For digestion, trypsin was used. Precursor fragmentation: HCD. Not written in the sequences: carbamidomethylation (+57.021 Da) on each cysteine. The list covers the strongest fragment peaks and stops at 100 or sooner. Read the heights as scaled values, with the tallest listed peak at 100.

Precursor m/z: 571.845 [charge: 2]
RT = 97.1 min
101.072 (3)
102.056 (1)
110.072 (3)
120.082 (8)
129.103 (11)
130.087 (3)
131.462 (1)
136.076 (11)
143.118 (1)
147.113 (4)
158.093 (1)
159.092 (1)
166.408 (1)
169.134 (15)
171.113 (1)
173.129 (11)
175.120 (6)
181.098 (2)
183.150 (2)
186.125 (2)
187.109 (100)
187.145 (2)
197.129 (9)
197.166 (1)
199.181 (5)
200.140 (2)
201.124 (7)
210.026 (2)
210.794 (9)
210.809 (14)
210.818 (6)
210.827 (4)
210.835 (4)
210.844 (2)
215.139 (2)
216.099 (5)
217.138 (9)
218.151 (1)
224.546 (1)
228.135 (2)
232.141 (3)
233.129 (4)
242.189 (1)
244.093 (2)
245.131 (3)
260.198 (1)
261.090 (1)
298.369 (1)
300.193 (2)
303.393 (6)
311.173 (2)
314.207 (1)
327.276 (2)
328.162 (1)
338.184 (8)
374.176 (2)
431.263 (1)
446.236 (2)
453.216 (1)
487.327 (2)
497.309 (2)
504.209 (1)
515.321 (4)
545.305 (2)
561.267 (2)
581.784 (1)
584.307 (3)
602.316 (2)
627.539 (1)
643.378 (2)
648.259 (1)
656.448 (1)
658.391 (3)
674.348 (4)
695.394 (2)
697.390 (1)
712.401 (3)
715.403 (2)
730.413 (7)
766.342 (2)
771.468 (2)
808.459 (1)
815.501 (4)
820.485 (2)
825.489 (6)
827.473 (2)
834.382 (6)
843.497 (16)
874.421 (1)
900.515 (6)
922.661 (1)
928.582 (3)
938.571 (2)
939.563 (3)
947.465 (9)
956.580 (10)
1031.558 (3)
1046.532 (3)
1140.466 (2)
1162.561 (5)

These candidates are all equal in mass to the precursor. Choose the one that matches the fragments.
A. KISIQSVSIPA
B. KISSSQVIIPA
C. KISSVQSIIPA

C = KISSVQSIIPA. Matches (b and y ions) = 5 for A, 6 for B and 8 for C.

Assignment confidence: secure
Peak labels:
187.109  y2
300.193  y3
242.189  b2
515.321  b5
643.378  b6
730.413  b7
843.497  b8
956.580  b9
497.309  b5-H2O
712.401  b7-H2O
825.489  b8-H2O
938.571  b9-H2O
939.563  b9-NH3
487.327  a5
815.501  a8
928.582  a9
314.207  int SII
101.072  immonium Q